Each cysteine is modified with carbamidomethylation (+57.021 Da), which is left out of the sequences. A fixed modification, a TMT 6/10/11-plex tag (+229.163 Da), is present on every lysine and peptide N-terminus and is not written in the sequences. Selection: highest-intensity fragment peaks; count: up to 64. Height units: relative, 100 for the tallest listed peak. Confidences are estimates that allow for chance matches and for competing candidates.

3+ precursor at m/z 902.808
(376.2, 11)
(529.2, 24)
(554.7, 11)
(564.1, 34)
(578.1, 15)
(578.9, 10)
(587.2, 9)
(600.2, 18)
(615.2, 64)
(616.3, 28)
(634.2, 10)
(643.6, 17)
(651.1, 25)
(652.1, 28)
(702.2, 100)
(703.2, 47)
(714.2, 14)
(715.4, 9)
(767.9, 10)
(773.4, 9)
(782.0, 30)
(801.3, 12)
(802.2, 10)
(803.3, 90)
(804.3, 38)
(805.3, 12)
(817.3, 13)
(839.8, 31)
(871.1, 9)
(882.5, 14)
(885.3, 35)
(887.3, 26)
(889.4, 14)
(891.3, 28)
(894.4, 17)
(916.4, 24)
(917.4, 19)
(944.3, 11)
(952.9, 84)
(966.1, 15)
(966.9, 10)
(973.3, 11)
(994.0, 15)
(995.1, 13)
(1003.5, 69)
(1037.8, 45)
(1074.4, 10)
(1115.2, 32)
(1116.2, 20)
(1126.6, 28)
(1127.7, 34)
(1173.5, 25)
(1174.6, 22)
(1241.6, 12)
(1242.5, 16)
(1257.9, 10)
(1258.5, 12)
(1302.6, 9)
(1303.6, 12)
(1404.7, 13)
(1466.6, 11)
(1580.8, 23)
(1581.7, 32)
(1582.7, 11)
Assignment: VSLANSN[Deamidated]GTVEYDPLLTSPETLR [90%]; or VSLAN[Deamidated]SNGTVEYDPLLTSPETLR [10%]
The peaks do not settle the modification site.
Modifications: deamidation on N7
Formula: C115[13C]4H193N28[15N]O42
Calculated mass: 2705.3962 Da
Bonds covered: 14 of 22
From protein: Copper-transporting ATPase 1 (ATP7A, Q04656)
Location: 410-432
Measured neutral mass: 2705.402 Da
Residues the ladder does not order: V1-L3, N7-G8, P19-R23
Annotated peaks for the first candidate:
y5	615.2
y6	702.2
y7	803.3
y10	1126.6
y11	1241.6
y12	1404.7
y14(2+)	817.3
b3	529.2
b4	600.2
b5	714.2
b6	801.3
b8	973.3
b9	1074.4
b10	1173.5
b11	1302.6
b11(2+)	652.1
b13	1580.8
b14(2+)	839.8
b16(2+)	952.9
b17(2+)	1003.5
b17-H2O(2+)	994.0
a6	773.4
y8 or b7	916.4
y5 13C	616.3
y6 13C	703.2
y7 13C	804.3
b10 13C	1174.6

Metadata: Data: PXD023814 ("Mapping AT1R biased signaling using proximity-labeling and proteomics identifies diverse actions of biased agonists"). The material is from Homo sapiens. Sample details: material: cells (streptavidin-enriched proximity-labeled proteins); genotype: doxycycline-inducible AT1R-APEX overexpression; extract: biotin-streptavidin enrichment; method: TMT multiplexed labeling, Orbitrap. Digested with trypsin. The method of fragmentation was CID. MS2 resolution: low (0.5 m/z tolerance).